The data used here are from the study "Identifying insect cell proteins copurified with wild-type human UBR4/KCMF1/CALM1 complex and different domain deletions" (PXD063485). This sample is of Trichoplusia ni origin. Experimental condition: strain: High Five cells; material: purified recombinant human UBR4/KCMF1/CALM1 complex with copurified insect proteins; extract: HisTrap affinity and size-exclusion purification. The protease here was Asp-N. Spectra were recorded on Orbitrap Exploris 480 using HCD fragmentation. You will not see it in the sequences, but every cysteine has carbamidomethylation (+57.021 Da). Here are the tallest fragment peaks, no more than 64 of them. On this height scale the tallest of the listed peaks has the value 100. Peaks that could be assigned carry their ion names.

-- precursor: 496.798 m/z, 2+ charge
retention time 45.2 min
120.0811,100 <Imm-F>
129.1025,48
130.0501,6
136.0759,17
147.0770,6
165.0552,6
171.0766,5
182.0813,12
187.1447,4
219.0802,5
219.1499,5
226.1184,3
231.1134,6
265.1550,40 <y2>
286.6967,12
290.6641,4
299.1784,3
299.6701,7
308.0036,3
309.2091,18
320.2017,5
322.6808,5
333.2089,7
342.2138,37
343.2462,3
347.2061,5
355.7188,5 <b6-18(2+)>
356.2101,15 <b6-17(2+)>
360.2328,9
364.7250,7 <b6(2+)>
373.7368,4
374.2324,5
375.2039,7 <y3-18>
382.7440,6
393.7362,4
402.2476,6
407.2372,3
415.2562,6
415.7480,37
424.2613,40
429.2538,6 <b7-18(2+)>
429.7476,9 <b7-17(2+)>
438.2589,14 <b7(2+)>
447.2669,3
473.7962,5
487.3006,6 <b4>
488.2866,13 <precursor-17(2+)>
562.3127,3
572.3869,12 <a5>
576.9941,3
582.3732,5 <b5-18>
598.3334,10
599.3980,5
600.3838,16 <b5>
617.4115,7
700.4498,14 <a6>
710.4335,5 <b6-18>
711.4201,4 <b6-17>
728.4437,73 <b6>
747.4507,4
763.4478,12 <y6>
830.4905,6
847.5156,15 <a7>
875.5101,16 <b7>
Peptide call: TKRTIQFV [0.99]
Mods: none
Monoisotopic mass: 991.5815 Da
Explained intensity: 50%
Bonds covered: 5 of 7
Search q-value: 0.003
Neutral mass: 991.581 Da